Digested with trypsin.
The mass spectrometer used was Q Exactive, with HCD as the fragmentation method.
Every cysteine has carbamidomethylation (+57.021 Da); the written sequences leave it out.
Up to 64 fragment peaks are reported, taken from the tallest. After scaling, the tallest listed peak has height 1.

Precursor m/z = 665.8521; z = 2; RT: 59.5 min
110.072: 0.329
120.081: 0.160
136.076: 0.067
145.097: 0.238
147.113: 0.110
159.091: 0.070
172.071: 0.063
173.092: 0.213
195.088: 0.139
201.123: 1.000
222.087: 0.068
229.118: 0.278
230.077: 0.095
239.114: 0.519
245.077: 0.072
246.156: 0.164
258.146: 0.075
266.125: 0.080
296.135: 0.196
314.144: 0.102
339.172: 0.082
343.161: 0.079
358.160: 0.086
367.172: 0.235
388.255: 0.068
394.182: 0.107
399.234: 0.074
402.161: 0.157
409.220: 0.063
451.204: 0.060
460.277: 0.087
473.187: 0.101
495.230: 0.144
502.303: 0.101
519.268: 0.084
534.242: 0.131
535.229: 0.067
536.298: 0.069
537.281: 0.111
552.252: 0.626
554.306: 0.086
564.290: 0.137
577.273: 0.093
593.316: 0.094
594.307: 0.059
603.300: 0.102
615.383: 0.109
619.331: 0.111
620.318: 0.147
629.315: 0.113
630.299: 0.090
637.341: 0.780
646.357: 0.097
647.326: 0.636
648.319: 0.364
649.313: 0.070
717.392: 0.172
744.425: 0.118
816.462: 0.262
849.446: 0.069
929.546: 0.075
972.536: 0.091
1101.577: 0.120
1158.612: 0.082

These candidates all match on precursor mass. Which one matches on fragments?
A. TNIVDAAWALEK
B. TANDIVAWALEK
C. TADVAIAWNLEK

TANDIVAWALEK, choice B.

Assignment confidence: 0.99
Assignments: 816.462 is y7, 145.097 is a2, 173.092 is b2, 717.392 is y6, 402.161 is b4, 147.113 is y1, 646.357 is y5, 460.277 is y4, 1158.612 is y10, 929.546 is y8, 258.146 is y2-H2O, 159.091 is imm(W)
Likely co-fragmented peptide: DIEDLELNLQK (2+, m/z 665.35): 229.118 is b2, 358.160 is b3, 388.255 is y3, 473.187 is b4, 615.383 is y5, 744.425 is y6, 972.536 is y8, 1101.577 is y9